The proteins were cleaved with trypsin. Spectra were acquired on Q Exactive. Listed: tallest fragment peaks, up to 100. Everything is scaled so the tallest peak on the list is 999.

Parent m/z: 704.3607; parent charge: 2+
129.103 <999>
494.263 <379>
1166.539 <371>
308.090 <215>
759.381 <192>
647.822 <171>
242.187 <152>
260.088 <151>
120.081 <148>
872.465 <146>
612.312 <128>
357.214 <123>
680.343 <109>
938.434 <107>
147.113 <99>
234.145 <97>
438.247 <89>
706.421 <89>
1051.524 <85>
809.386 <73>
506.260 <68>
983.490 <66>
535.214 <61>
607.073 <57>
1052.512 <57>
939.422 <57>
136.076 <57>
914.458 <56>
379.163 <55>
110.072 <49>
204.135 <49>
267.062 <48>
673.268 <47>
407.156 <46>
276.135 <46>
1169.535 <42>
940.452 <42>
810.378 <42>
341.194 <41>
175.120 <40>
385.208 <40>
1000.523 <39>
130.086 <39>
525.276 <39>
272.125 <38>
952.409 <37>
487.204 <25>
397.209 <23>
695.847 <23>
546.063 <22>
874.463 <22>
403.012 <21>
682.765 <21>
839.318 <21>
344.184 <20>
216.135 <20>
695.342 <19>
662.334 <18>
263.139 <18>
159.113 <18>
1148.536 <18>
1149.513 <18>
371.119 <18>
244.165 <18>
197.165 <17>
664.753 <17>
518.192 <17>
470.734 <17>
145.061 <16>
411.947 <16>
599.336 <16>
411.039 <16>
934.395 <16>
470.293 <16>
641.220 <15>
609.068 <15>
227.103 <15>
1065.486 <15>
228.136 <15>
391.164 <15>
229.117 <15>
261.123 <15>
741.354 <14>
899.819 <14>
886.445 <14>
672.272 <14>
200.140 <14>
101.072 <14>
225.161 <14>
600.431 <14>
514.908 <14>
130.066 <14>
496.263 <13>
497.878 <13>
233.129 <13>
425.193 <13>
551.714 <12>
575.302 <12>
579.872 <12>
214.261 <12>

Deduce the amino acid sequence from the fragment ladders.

The precursor has m/z 704.3607 and charge 2+, which gives a neutral mass of 1406.707 Da.

y ions: C-terminus first, starting mass water plus a proton (19.018):
y1 147.113: +128.095 = K
y2 234.145: +87.032 = S
y3 397.209: +163.064 = Y
y4 494.263: +97.054 = P
y5 680.343: +186.080 = W
y6 809.386: +129.043 = E
y7 938.434: +129.048 = E
y8 1051.524: +113.090 = L/I
y9 1166.539: +115.015 = D
Delta (MH+ - last y): 241.18 = maybe K + L/I; order not shown

b ladder, starting at 1.007 for a proton, read from the N-terminus:
b2 242.187: +241.180 = maybe K + L/I; order not shown
b3 357.214: +115.027 = D
b4 470.293: +113.079 = L/I
b5 599.336: +129.043 = E
b7 914.458: +315.122 = maybe E + W; order not shown

What the steps support is {241.180}DLEEWPYSK; they leave the rest open. I and L are not distinguished.

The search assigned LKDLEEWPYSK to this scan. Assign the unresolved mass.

LK accounts for the 241.180 gap (calc. 241.179).
Total: 1406.708 Da calculated, 1406.707 Da from the precursor.

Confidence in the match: 99%
Marked peaks:
129.103,y1-H2O
130.086,y1-NH3
136.076,Imm-Y
147.113,y1
216.135,y2-H2O
225.161,b2-NH3
234.145,y2
242.187,b2
357.214,b3
397.209,y3
470.293,b4
487.204,int(DLEE)
494.263,y4
506.260,b8++
599.336,b5
647.822,y10++
662.334,y5-H2O
680.343,y5
695.847,precursor-NH3++
809.386,y6
914.458,b7
938.434,y7
1051.524,y8
1148.536,y9-H2O
1149.513,y9-NH3
1166.539,y9
Apparently also in the isolation window: SGDFQLFSSPHGK, 2+, precursor 703.84. Ions: b2 145.061, y2 204.135, b3 260.088, y3 341.194, b4 407.156, y4 438.247, y5 525.276, b5 535.214, y6 612.312, y7 759.381, y8 872.465, y9 1000.523